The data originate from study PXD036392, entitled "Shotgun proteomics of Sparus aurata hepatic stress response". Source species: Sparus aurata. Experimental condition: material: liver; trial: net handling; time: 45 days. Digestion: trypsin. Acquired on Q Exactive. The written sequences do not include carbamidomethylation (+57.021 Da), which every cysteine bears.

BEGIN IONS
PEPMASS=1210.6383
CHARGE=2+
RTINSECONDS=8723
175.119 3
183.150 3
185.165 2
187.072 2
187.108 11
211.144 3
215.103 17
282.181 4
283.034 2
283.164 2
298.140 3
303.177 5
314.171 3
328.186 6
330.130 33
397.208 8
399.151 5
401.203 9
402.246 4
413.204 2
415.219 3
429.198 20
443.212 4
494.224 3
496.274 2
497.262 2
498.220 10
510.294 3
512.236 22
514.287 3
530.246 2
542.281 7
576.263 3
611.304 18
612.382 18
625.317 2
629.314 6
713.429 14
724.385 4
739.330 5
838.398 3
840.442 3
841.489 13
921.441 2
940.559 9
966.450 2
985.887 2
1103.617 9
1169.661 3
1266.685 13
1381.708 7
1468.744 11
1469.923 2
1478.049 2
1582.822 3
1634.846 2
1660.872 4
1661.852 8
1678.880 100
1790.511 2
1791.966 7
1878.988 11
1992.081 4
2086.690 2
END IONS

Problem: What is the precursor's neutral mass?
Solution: Result 2419.262 Da; calc: (m/z − 1.00728) × 2.

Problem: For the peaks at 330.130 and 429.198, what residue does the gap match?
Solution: The spacing of 99.068 matches valine (V), whose residue mass is 99.068.

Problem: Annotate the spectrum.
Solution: 175.119 = y1, 183.150 = internal LP-28, 187.108 = a2, 211.144 = internal LP, 215.103 = b2, 303.177 = y2, 314.171 = internal VDV, 328.186 = internal DVL, 330.130 = b3, 401.203 = a4, 402.246 = y3, 413.204 = internal PLSD, 415.219 = internal DVLS, 429.198 = b4, 514.287 = a5, 542.281 = b5, 576.263 = internal PLSDY, 611.304 = b6-18, 612.382 = y5, 629.314 = b6, 713.429 = y6, 724.385 = b7-18, 739.330 = internal PLSDYY, 841.489 = y7, 940.559 = y8, 1103.617 = y9, 1266.685 = y10, 1381.708 = y11, 1468.744 = y12, 1660.872 = y14-18, 1661.852 = y14-17, 1678.880 = y14, 1791.966 = y15, 1878.988 = y16, 1992.081 = y17

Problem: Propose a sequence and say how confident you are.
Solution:
1. DVDVLSLPLSDYYVQTPIVQR (0.99)

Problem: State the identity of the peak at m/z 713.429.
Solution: m/z 713.429 is labelled y6, which refers to the last 6 residues (TPIVQR), charge 1+.

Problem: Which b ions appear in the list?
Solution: b2, b3, b4, b5 and b6.

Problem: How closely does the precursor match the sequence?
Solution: We calculate m/z 1210.6390, so the error is -0.6 ppm.